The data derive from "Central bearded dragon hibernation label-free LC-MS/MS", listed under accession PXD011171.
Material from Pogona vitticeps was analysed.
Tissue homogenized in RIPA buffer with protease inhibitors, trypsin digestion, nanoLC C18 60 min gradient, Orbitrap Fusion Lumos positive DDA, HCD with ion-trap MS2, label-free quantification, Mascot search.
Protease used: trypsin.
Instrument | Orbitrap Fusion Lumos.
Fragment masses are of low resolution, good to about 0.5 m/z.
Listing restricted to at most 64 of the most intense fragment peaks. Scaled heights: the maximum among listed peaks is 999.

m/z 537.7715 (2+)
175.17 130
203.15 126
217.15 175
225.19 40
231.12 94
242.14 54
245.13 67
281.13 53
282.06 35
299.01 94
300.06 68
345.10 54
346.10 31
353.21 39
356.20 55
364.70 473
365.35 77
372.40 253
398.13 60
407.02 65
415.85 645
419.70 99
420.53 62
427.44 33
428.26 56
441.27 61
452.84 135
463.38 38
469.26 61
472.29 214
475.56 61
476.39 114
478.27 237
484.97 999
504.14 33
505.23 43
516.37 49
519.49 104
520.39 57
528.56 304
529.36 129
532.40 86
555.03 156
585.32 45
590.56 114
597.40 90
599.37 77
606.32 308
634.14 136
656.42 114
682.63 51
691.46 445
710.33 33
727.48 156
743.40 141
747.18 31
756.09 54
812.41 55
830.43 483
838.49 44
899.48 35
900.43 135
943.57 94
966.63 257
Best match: MLSHKSTDR
Conf.: secure
PTMs: none | Theoretical neutral mass: 1073.5288 Da | Error: -0.3 ppm | Cleavages seen: 6 of 8 | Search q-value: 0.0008 | Protein's organism: Pogona vitticeps | Neutral mass: 1073.528 Da | Order not fixed by the main ion series: S6-D8
Matched peaks: 175.17: y1; 217.15: a2; 245.13: b2; 372.40: y6++; 415.85: y7++; 441.27: a4; 469.26: b4; 472.29: y8++; 478.27: y4; 528.56: parent-H2O++; 597.40: b5; 606.32: y5; 656.42: a6; 743.40: y6; 812.41: y7-H2O; 830.43: y7; 900.43: b8; 943.57: y8